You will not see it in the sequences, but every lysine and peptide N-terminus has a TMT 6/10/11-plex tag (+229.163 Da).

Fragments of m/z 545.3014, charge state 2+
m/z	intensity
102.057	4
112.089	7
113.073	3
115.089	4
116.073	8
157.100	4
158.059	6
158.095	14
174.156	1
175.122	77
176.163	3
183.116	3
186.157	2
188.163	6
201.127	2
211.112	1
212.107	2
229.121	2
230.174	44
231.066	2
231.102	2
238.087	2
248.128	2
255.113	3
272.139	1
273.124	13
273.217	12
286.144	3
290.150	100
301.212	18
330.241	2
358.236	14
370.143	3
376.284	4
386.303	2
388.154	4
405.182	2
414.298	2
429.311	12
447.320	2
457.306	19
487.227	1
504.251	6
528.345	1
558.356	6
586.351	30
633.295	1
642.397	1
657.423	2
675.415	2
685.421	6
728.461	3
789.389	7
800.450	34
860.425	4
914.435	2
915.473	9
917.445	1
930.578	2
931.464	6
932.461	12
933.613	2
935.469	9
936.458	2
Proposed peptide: AGVEVDDR, 90%
PTMs: only the fixed ones | Molecular formula: C42[13C]4H77N12[15N]O17 | Calculated monoisotopic mass: 1088.5665 Da | Explained intensity: 81% | Bonds covered: 7 of 7 | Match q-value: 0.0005 | Order taken from the database: none
Identified fragments: 102.06 -> Imm-E, 112.09 -> Imm-R-NH3, 157.10 -> GV internal, 158.10 -> y1-NH3, 175.12 -> y1, 201.13 -> VE-CO internal, 211.11 -> VE-H2O internal, 229.12 -> VE internal, 230.17 -> intact tag, 231.07 -> DD internal, 272.14 -> y2-H2O, 273.12 -> y2-NH3, 273.22 -> a1, 286.14 -> GVE internal, 290.15 -> y2, 301.21 -> b1, 330.24 -> a2, 358.24 -> b2, 388.15 -> y3-NH3, 405.18 -> y3, 429.31 -> a3, 457.31 -> b3, 487.23 -> y4-NH3, 504.25 -> y4, 558.36 -> a4, 586.35 -> b4, 633.30 -> y5, 657.42 -> a5, 685.42 -> b5, 789.39 -> y7, 800.45 -> b6, 915.47 -> b7

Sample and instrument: Digestion protease: trypsin. The spectra were recorded with HCD fragmentation.